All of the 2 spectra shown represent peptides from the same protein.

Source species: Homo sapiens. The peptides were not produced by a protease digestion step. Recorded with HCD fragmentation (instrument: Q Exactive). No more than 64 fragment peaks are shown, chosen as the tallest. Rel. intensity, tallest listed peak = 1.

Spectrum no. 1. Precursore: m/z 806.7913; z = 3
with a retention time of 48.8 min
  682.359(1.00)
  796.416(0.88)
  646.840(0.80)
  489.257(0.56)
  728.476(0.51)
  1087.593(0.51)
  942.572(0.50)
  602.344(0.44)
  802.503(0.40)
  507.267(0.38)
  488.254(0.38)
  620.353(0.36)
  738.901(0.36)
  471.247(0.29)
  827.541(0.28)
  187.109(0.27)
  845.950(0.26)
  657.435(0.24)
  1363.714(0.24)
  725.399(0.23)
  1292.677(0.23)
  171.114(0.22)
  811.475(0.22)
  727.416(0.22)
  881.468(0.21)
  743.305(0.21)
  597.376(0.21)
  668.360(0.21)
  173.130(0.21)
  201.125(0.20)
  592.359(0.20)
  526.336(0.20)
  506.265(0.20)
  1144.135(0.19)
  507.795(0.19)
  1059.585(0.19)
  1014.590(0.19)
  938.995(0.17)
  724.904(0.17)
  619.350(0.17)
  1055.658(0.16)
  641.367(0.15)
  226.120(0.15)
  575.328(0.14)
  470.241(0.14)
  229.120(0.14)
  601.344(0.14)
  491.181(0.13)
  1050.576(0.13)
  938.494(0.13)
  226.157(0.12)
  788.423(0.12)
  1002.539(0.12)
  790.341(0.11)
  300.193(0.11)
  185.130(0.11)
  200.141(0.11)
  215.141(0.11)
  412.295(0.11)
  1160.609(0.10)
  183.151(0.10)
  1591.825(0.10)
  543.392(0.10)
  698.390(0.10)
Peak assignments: {"543.392": "y5", "657.435": "y6 +N", "728.476": "y7 +A", "827.541": "y8 +V", "942.572": "y9 +D", "1055.658": "y10 +L", "200.141": "b2 +KA", "802.503": "b7", "1014.590": "b9 +PD", "507.795": "b9^2+", "1292.677": "b11 +YD", "646.840": "b11^2+", "1363.714": "b12 +A", "682.359": "b12^2+", "738.901": "b13^2+ +L", "1591.825": "b14 +D", "796.416": "b14^2+", "845.950": "b15^2+ +V", "881.468": "b16^2+ +A", "938.494": "b17^2+ +N", "1002.539": "b18^2+ +K", "1087.593": "b20^2+ +IG", "1144.135": "b21^2+ +I", "1160.609": "b10-NH3", "1050.576": "b19-NH3^2+", "171.114": "int(VA)", "185.130": "int(LA)", "201.125": "int(LD-CO)", "229.120": "int(LD)", "412.295": "int(KIGI)", "491.181": "int(PDYD)", "938.995": "b17^2+ iso1"}
Top hit: KAYVRLAPDYDALDVANKIGII
Estimated confidence: very high

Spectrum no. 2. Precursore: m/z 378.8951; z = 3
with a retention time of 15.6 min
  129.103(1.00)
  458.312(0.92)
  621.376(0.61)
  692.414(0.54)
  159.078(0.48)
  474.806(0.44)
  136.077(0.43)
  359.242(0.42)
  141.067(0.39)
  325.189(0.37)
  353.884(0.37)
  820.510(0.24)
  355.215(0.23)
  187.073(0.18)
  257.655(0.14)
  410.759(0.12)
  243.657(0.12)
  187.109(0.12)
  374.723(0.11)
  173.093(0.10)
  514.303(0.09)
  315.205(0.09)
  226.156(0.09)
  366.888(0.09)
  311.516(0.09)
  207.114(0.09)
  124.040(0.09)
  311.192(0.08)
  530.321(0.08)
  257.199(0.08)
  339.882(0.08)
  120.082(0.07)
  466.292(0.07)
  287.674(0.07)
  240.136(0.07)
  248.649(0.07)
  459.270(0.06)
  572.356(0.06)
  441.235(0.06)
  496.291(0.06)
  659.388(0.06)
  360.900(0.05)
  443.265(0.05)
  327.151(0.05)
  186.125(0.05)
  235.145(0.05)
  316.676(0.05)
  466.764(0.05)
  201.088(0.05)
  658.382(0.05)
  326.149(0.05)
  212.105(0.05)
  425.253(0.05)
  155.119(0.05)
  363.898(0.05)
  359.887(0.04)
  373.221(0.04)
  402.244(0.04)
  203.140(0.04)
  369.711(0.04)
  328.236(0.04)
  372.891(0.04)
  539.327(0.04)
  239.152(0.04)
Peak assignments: {"203.140": "y2 +LA", "359.242": "y3 +R", "458.312": "y4 +V", "621.376": "y5 +Y", "311.192": "y5^2+", "692.414": "y6 +A", "820.510": "y7 +K", "410.759": "y7^2+", "474.806": "y8^2+ +K", "539.327": "y9^2+ +E", "359.887": "y9^3+", "187.073": "b2 +GE", "443.265": "b4 +KK", "514.303": "b5 +A", "257.655": "b5^2+", "402.244": "y7-NH3^2+", "466.292": "y8-NH3^2+", "530.321": "y9-H2O^2+", "425.253": "b4-H2O", "496.291": "b5-H2O", "248.649": "b5-H2O^2+", "159.078": "a2", "372.891": "p-H2O^3+", "373.221": "p-NH3^3+", "257.199": "int(KK)", "328.236": "int(KKA)", "136.077": "imm(Y)"}
Top hit: GEKKAYVRLA
Estimated confidence: very high

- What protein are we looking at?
  Large ribosomal subunit protein uL23 (RPL23A, P62750).

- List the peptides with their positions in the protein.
  GEKKAYVRLA (132-141), KAYVRLAPDYDALDVANKIGII (135-156).

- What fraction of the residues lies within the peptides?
  25 of 156 residues (16%).